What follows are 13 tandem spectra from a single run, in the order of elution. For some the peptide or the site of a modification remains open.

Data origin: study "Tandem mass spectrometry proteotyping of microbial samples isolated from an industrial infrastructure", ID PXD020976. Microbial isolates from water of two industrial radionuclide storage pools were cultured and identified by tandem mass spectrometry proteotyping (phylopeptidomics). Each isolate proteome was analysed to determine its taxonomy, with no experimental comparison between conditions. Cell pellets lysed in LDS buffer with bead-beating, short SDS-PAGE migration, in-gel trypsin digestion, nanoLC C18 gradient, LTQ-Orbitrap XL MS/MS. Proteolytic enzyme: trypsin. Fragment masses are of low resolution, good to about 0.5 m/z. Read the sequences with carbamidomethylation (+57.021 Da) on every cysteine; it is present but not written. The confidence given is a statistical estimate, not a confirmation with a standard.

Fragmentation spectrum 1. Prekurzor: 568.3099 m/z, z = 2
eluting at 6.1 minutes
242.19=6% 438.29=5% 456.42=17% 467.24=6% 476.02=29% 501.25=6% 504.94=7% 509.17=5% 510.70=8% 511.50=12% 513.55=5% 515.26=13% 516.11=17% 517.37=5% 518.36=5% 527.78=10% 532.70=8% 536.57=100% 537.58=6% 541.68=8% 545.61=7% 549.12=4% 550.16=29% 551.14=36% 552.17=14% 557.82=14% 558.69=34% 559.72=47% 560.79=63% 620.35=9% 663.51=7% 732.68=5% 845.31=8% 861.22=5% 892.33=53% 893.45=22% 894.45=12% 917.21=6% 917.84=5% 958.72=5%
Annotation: y8++ = 476.02 | y4 = 516.11 | precursor-H2O++ = 559.72 | b6 = 620.35 | y5 = 663.51
Interpretation: ANSSIM(+15.99)QLKK
Est. probability: 60%
Lower-ranked matches: something else - 40%

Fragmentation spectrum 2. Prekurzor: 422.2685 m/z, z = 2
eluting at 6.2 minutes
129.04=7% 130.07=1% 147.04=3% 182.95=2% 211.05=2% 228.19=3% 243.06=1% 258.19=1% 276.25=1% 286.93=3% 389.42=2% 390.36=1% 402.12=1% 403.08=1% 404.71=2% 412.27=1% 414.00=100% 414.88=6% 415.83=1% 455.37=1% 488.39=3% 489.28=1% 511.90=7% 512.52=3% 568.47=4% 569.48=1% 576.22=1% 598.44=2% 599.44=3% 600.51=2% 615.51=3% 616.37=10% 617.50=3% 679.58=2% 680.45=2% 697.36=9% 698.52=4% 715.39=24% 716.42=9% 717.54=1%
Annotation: y1-H2O = 129.04 | y1 = 147.04 | b2 = 228.19 | y3 = 389.42 | y4 = 488.39 | y4 13C = 489.28 | b5 = 568.47 | b5 13C = 569.48 | y5-H2O = 598.44 | y5-NH3 = 599.44 | y5-NH3 13C = 600.51 | y5 = 616.37 | y5 13C = 617.50 | b6-NH3 = 680.45 | b6 = 697.36 | y6 = 715.39 | y6 13C = 716.42
Interpretation: KVQVLEK
Est. probability: 95%

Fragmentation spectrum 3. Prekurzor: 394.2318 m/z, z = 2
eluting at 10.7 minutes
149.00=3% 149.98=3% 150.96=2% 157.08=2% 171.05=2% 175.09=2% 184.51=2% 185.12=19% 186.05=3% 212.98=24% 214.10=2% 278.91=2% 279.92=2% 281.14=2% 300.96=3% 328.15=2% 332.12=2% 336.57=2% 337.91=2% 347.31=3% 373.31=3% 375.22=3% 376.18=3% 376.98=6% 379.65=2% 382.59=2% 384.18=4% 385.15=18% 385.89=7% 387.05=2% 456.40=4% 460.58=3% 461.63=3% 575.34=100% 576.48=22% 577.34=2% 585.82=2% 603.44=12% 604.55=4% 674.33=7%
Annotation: a2 = 185.12 | b2 = 212.98 | y3 = 347.31 | precursor-H2O++ = 385.15 | y5 = 575.34 | y5 13C = 576.48 | y6 = 674.33
Interpretation: LVDLAEK
Est. probability: 45%
Lower-ranked matches: something else - 55%

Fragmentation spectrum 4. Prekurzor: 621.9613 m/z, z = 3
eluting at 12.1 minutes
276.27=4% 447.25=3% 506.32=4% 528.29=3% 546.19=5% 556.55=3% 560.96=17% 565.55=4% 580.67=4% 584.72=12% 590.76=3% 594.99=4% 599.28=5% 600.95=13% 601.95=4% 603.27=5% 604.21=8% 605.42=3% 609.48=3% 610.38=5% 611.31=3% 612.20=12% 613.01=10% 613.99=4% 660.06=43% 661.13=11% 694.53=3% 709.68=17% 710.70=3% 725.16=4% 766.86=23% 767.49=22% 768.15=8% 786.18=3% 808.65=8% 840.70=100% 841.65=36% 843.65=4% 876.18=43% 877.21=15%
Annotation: y2 = 276.27 | b4 = 447.25 | y4 = 506.32 | b5 = 546.19 | y14+++ = 560.96 | y15+++ = 584.72 | b6-H2O = 599.28 | y11++ = 660.06 | y12++ = 709.68 | y13++ = 766.86 | y14++ = 840.70 | y15++ = 876.18
Interpretation: IAM(+15.99)DVASSEFYKTEEK
Est. probability: 99%
Source protein: Enolase (LEL_03429, A0A168J2T7)

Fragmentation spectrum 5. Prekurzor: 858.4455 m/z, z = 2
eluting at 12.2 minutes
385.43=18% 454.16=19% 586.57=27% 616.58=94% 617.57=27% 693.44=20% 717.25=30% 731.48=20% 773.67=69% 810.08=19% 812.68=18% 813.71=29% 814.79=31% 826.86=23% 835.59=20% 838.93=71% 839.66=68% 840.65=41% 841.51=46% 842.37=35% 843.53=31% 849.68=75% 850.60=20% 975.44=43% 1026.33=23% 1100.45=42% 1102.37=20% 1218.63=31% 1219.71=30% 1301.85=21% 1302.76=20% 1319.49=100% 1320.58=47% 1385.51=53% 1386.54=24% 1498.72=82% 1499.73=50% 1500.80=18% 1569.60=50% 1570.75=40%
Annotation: none
Interpretation: unassigned

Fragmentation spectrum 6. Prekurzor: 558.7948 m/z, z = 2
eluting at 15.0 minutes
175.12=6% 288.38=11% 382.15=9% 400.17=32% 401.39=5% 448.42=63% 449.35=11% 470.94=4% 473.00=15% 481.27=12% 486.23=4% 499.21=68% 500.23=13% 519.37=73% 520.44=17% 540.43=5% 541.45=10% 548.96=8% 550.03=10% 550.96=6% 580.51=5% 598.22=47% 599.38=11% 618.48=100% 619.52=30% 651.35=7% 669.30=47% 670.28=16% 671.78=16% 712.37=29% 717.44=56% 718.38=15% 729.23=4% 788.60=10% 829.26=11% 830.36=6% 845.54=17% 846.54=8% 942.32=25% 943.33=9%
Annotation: none
Interpretation: no confident match

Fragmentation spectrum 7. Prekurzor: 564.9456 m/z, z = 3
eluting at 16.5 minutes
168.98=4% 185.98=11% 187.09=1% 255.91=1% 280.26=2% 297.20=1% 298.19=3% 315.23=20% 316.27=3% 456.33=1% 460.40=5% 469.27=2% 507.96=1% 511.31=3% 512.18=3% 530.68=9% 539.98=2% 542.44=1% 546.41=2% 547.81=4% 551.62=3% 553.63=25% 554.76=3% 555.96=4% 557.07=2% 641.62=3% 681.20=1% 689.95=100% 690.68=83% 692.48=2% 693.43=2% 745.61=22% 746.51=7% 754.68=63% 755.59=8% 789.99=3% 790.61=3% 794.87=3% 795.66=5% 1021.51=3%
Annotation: b2-NH3 = 168.98 | b2 = 185.98 | b3-NH3 = 298.19 | b3 = 315.23 | y12+++ = 460.40 | y9++ = 511.31 | y11++ = 641.62 | y12++ = 689.95 | y13-H2O++ = 745.61 | y13++ = 754.68 | y14++ = 789.99 | y9 = 1021.51
Interpretation: NAEPFIPDAFDSNKK
Est. probability: 90%
Source protein: Catalase-peroxidase (katG, A0A168G2H1)

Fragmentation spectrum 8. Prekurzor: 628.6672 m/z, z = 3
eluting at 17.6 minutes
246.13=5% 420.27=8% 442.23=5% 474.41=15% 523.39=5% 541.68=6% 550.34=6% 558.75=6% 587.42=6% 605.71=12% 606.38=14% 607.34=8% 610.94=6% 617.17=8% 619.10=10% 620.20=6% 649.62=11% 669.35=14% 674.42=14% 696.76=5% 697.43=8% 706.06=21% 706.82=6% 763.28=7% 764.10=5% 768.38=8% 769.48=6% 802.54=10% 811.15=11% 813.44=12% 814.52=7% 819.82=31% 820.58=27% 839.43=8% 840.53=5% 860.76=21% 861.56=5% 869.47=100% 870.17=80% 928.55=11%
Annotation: y2 = 246.13 | b8++ = 420.27 | y4 = 474.41 | y9++ = 523.39 | b10++ = 541.68 | y10++ = 558.75 | y5 = 587.42 | b11++ = 605.71 | b12++ = 649.62 | b6 = 669.35 | y6 = 674.42 | b13++ = 706.06 | b14++ = 763.28 | b7 = 768.38 | y7 = 802.54 | b15-H2O++ = 811.15 | b15++ = 819.82 | b8 = 839.43 | b8 13C = 840.53 | b16++ = 869.47
Interpretation: HVVFGEVADQQSLDIVK
Est. probability: 99%
Source protein: Peptidyl-prolyl cis-trans isomerase (LEL_00832, A0A168K6K4)

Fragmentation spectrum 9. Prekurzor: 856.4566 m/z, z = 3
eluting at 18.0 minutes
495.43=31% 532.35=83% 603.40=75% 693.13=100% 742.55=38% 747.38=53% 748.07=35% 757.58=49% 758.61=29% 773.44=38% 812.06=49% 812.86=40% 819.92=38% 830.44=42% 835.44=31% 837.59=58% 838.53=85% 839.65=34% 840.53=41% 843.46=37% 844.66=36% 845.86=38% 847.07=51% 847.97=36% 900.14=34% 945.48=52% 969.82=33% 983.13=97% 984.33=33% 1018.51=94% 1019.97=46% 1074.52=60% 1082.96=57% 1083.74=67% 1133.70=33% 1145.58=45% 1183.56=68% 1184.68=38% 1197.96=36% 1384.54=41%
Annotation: none
Interpretation: no reliable match

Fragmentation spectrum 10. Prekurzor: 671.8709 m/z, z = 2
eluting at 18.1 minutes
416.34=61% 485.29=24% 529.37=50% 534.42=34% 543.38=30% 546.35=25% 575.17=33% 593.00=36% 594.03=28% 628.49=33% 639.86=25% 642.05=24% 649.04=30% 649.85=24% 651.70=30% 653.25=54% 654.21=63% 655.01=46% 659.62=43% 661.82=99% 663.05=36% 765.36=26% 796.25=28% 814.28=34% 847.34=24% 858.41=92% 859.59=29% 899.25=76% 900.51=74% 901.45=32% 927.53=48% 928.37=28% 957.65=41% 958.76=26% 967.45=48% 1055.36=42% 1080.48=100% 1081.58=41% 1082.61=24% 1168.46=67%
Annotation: y3 = 416.34 | b5 = 485.29 | y4 = 529.37 | y9++ = 543.38 | y10++ = 593.00 | y5 = 628.49 | b8-H2O = 796.25 | b8 = 814.28 | y7 = 858.41 | y7 13C = 859.59 | b9 = 927.53 | b9 13C = 928.37 | y8 = 957.65 | y8 13C = 958.76 | b10 = 1055.36 | b11 = 1168.46
Interpretation: SAVQVDDVIQIR
Est. probability: 99%
Source protein: Coatomer subunit beta (LEL_08570, A0A168DMD1)

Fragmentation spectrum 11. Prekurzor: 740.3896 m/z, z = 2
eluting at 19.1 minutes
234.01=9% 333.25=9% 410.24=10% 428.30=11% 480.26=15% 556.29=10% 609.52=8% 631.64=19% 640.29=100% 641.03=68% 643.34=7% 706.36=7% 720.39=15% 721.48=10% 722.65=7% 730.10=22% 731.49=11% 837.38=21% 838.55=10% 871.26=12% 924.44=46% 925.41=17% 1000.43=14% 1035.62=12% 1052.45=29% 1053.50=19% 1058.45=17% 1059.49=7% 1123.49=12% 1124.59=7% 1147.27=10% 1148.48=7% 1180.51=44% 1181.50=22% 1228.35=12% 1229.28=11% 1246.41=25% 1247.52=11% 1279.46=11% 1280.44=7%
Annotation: none
Interpretation: no reliable match

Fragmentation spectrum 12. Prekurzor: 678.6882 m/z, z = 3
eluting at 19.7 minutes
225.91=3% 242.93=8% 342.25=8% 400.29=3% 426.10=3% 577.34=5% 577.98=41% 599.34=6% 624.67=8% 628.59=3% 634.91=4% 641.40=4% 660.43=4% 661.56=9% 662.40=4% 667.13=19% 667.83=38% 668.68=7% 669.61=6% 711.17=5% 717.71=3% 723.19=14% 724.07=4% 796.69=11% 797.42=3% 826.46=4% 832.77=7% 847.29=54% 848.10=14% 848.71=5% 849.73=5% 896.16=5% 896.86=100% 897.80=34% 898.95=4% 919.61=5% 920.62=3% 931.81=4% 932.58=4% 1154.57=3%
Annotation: b3 = 342.25 | b6 = 661.56 | b6 13C = 662.40 | y13++ = 723.19 | y14++ = 796.69 | y15++ = 847.29 | y16++ = 896.86
Interpretation: NQVTFAEIITDRDEAALK
Est. probability: 90%
Source protein: Nucleosome assembly protein (LEL_04265, A0A162K3J8)

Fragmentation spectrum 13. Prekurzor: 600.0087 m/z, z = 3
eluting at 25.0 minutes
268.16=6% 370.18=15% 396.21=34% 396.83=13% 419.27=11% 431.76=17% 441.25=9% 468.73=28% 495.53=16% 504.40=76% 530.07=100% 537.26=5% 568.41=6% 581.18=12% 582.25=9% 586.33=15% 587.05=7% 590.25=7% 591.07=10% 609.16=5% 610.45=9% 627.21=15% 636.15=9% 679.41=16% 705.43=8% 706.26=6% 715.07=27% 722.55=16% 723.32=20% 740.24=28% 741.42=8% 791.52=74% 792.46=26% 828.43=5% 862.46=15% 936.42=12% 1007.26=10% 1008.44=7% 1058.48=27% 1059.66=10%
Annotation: b4 = 370.18 | y7++ = 396.21 | b9++ = 419.27 | y8++ = 431.76 | b5 = 441.25 | b10++ = 468.73 | b11++ = 504.40 | y10++ = 530.07 | y11++ = 586.33 | b7-H2O = 609.16 | b7 = 627.21 | y12++ = 636.15 | y13++ = 679.41 | y14++ = 715.07 | b8-NH3 = 723.32 | b8 = 740.24 | b8 13C = 741.42 | y7 = 791.52 | y7 13C = 792.46 | y16++ = 828.43 | y8 = 862.46 | b10 = 936.42 | y10 = 1058.48 | y10 13C = 1059.66
Interpretation: AANIASVLPVAPTDIAFK
Est. probability: 90%
Source protein: 60S ribosomal protein L13 (LEL_02602, A0A168ID96)